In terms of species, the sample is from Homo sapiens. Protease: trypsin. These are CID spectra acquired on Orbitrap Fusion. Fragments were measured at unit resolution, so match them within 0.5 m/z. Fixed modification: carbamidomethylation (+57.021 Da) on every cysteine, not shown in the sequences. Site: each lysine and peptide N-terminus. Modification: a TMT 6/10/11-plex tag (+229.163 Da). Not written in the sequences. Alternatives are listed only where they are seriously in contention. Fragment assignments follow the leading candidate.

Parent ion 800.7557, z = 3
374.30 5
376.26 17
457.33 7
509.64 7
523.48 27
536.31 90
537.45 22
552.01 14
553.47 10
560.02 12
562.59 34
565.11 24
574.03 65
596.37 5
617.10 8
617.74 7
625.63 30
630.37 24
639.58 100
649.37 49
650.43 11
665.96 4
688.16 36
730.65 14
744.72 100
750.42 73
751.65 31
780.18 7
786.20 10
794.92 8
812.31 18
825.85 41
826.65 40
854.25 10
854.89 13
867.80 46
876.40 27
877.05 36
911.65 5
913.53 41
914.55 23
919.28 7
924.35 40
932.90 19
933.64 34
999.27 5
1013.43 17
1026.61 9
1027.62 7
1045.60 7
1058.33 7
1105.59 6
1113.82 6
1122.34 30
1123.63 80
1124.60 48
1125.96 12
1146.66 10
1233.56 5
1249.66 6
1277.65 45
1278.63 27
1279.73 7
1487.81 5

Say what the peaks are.
376.26 -> y1; 457.33 -> y5^2; 523.48 -> b7^2; 536.31 -> y2; 537.45 -> y2 isotope; 562.59 -> y7^2; 574.03 -> b8^2; 630.37 -> b9-H2O^2; 639.58 -> b9^2; 649.37 -> y3; 650.43 -> y3 isotope; 688.16 -> b10^2; 744.72 -> b11^2; 750.42 -> y4; 786.20 -> y11^2; 794.92 -> precursor-H2O^3; 825.85 -> b12^2; 876.40 -> b13^2; 913.53 -> y5; 914.55 -> y5 isotope; 932.90 -> b14^2; 1013.43 -> b15^2; 1026.61 -> y6; 1027.62 -> y6 isotope; 1045.60 -> b7; 1105.59 -> y7-H2O; 1123.63 -> y7; 1124.60 -> y7 isotope; 1146.66 -> b8; 1277.65 -> b9; 1278.63 -> b9 isotope; 1487.81 -> b11

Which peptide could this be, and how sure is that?
RQPSMSETMPLYTLCK
Confidence: confident

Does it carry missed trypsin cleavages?
Missed cleavage count: 1; located after R1.

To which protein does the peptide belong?
RNA polymerase II subunit A C-terminal domain phosphatase (CTDP1, Q9Y5B0), residues 836 to 851.

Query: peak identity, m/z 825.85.
m/z 825.85 is due to b12^2, that is, the first 12 residues (RQPSMSETMPLY), charge 2+.